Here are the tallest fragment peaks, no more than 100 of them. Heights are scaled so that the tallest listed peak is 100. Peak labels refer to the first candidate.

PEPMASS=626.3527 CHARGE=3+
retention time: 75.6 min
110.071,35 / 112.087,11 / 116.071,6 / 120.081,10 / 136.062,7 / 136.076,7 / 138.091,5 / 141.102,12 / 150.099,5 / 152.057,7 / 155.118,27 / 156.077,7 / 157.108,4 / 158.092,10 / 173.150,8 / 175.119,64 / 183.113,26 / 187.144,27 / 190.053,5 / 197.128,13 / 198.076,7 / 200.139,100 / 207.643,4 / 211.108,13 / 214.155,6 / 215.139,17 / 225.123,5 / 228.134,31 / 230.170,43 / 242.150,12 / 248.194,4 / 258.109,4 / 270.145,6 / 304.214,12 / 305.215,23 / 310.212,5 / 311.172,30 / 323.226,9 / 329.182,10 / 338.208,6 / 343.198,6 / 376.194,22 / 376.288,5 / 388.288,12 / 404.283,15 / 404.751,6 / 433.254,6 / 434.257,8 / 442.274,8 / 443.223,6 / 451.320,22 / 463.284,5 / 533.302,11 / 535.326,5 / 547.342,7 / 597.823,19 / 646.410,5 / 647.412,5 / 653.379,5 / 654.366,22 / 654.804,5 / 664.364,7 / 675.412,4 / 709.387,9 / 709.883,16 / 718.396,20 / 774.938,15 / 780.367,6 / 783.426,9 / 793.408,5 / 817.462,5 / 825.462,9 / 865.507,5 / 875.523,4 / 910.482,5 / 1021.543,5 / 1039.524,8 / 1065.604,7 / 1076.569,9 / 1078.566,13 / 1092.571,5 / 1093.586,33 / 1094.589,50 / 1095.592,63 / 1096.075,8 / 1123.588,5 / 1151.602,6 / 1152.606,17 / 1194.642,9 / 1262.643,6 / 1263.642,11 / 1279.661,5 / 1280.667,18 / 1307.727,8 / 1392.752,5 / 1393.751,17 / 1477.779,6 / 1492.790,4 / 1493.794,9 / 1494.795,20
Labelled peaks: y1 +R 175.12, y2(2+) +K[+304.2071] 304.21, y4(2+) +SN 404.75, y6 +QE 1065.60, y6(2+) 533.30, y7 +E 1194.64, y7(2+) 597.82, y8 +L 1307.73, y8(2+) 654.37, y9(2+) +Q 718.40, y10(2+) +L 774.94, y11(2+) +T 825.46, b2 +NL 228.13, b3 +T 329.18, y1-H2O 157.11, y1-NH3 158.09, y9-H2O(2+) 709.39, y9-NH3(2+) 709.88, b2-NH3 211.11, b3-H2O 311.17, a2 200.14, int(TLQ) 343.20, imm. R-NH3 112.09, cleaved tag 305.22
Candidates, best first:
#1 NLTLQLEQESNK[+304.2071]R [99%]
Modifications: a TMTpro tag on K12
Monoisotopic mass: 1876.0339 Da
Error: +1.3 ppm
Explained intensity: 36%
Backbone bonds with an ion: 9 of 12
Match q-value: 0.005
Protein: Rho-associated protein kinase 1 (ROCK1, Q13464)
Position in protein: 771-783
Organism: Homo sapiens
Observed mass: 1876.036 Da

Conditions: The sample was taken from Homo sapiens. The peptides result from digestion with trypsin. The mass spectrometer used was Orbitrap Exploris 480, with HCD as the fragmentation method.